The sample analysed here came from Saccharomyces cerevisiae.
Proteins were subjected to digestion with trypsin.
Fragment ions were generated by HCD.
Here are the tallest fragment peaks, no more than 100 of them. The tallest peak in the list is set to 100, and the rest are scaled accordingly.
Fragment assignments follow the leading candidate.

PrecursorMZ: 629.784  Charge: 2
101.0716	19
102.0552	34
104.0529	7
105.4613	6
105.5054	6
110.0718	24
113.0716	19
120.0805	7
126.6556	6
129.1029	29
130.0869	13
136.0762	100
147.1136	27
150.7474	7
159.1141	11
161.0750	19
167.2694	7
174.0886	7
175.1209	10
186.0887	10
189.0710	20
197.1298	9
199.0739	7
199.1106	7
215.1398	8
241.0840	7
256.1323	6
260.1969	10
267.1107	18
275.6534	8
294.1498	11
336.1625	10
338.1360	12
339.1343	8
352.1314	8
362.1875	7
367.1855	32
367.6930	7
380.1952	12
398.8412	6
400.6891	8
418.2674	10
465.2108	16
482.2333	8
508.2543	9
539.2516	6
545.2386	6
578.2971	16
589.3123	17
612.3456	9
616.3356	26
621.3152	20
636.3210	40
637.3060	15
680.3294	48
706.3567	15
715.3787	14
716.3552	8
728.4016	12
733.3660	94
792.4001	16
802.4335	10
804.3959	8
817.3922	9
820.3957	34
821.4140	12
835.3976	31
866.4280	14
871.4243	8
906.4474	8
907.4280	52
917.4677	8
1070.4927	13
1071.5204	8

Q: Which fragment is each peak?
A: 175.1209 -> y1 +R, 482.2333 -> y4 +YGS, 539.2516 -> y5 +G, 636.3210 -> y6 +P, 733.3660 -> y7 +P, 367.1855 -> y7 2+, 820.3957 -> y8 +S, 907.4280 -> y9 +S, 1070.4927 -> y10 +Y, 189.0710 -> b2 +GM, 352.1314 -> b3 +Y, 465.2108 -> y4-NH3, 161.0750 -> a2, 338.1360 -> int(YSS), 104.0529 -> imm(M), 136.0762 -> imm(Y)

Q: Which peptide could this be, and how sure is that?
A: GMYSSPPGYGSR
P(correct): 99%
Looks chimeric with: TPHEIQEANSVDM[Oxidation]SALK, charge 3, m/z 629.31; its peaks: 147.1136 -> y1, 260.1969 -> y2, 418.2674 -> y4, 578.2971 -> b5, 680.3294 -> y6, 706.3567 -> b6, 835.3976 -> b7, 866.4280 -> y8